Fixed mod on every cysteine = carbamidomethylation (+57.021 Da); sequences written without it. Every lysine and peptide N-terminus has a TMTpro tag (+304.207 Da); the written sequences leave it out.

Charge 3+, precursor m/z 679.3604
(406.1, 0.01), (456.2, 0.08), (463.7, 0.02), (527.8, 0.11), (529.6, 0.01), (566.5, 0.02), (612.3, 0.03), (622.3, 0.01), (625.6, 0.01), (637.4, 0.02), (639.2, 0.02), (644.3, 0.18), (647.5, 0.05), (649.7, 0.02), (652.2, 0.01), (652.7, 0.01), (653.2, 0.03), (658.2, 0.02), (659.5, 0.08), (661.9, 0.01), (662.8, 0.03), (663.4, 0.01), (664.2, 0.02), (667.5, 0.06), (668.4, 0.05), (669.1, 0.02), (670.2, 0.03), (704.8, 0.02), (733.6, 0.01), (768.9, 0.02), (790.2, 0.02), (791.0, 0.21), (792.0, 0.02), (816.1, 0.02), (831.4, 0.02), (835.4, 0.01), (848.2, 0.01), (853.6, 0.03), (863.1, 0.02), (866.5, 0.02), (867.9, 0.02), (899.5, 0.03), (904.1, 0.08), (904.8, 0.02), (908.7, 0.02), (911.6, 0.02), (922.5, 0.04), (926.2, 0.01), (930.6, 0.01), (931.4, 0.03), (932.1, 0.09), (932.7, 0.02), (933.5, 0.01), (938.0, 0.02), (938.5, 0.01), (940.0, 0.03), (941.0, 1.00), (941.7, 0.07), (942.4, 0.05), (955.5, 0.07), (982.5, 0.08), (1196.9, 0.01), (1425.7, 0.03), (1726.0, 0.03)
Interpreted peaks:
456.2 → y4
982.5 → y10
816.1 → y13 2+
527.8 → b4 2+
791.0 → b10 2+
863.1 → b12 2+
931.4 → b13 2+
922.5 → b13-H2O 2+
Top candidate: TSKEPAEGGDGSHR
Confidence: 0.99
Modified residues: only the fixed ones | Calculated mass: 2035.0580 Da | Precursor mass error: +0.7 ppm | Matched intensity: 19% | Bonds covered: 5 of 13 | Protein match: Synaptic vesicle membrane protein VAT-1 homolog-like (Vat1l, Q80TB8) | Residues: 20-33 | Taxon: Mus musculus | Observed mass: 2035.059 Da | Termini: one end was not made by the enzyme | Residues whose order the peaks leave open: S2-E4, P5-D10, G11-S12

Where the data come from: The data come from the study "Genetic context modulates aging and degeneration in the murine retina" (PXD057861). The specimen is from Mus musculus. Sample conditions: material: retina; mixed conditions: nine mouse strains at 4, 12 and 18 months, both sexes, plus pooled carrier channel. Protein digestion was performed with trypsin. Fragment spectra were generated by CID and measured on Orbitrap Eclipse. Fragment m/z values are accurate only to about 0.5.